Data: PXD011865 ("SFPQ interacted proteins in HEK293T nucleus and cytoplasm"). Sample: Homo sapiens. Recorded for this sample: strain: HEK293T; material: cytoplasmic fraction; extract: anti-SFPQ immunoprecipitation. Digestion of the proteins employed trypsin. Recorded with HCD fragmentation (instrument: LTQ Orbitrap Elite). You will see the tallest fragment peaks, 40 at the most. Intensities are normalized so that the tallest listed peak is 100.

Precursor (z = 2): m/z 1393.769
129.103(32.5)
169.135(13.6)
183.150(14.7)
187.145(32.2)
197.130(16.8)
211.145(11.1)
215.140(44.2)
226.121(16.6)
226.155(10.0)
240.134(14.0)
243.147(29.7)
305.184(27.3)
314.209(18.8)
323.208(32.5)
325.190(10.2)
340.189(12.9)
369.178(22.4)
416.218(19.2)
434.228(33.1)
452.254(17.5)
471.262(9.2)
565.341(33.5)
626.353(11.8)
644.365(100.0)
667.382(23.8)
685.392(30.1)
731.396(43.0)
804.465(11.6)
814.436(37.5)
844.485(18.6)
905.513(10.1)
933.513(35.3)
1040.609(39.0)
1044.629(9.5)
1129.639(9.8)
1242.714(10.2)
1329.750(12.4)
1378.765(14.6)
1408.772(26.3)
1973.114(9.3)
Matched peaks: 129.103 y1-H2O | 183.150 int LP-CO | 187.145 a2 | 197.130 b2-H2O | 211.145 int LP | 215.140 b2 | 226.155 int PK | 240.134 int PAA | 243.147 int NK | 305.184 y3 | 314.209 b3 | 323.208 int PPK | 340.189 int ELP | 369.178 int PAAE | 416.218 y4-H2O | 434.228 y4 | 452.254 int EPPK | 471.262 int VNKE | 565.341 int PPKEL | 626.353 y6-H2O | 644.365 y6 | 667.382 b6-H2O | 685.392 b6 | 731.396 y7 | 814.436 b7 | 844.485 y8 | 1040.609 y10 | 1378.765 b12 | 1408.772 y14 | 1973.114 y19
Putative peptide: TLVNKEEPPKELPAAEPVLSPLEGTK
Assignment confidence: 90%
Modified residues: none
Chemical formula: C125H208N30O41
Explained intensity: 85%
Bonds covered: 11 of 25
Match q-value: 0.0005
From protein: Polymerase delta-interacting protein 3 (POLDIP3, Q9BY77)
Position in protein: 256-281
Measured neutral mass: 2785.523 Da
Stretches of unproven order: T1-L2, N4-E6, P8-L12, P13-E16, P17-V18, P21-L22, G24-K26